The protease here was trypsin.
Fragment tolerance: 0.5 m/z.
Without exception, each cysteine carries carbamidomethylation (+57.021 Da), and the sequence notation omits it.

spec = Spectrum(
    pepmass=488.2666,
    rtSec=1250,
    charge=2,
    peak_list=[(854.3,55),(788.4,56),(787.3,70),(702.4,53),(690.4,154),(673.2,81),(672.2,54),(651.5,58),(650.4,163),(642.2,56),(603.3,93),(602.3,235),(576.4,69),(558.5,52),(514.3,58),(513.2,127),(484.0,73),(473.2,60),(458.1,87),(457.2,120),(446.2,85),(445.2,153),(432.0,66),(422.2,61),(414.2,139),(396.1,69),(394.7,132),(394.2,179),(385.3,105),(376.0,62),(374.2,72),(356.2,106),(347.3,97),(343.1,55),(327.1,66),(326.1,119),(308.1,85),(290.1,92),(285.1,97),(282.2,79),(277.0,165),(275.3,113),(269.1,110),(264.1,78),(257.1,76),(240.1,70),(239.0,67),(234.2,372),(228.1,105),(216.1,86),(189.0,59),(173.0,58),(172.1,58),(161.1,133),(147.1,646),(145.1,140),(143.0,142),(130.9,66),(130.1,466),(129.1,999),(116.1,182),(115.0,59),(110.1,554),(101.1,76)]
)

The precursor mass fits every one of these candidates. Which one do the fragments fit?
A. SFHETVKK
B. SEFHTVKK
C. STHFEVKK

C
Per candidate, the matched b and y ions number 5 for A, 5 for B and 11 for C.

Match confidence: 99%
Ion assignments: [(129.1, "y1-H2O"), (147.1, "y1"), (110.1, "imm. H"), (602.3, "b5"), (394.2, "y6 2+"), (650.4, "y5"), (445.2, "a4 or y7 2+"), (161.1, "a2"), (326.1, "b3"), (275.3, "y2"), (603.3, "b5 isotope"), (308.1, "b3-H2O"), (374.2, "y3"), (473.2, "b4"), (189.0, "b2"), (651.5, "y5 isotope")]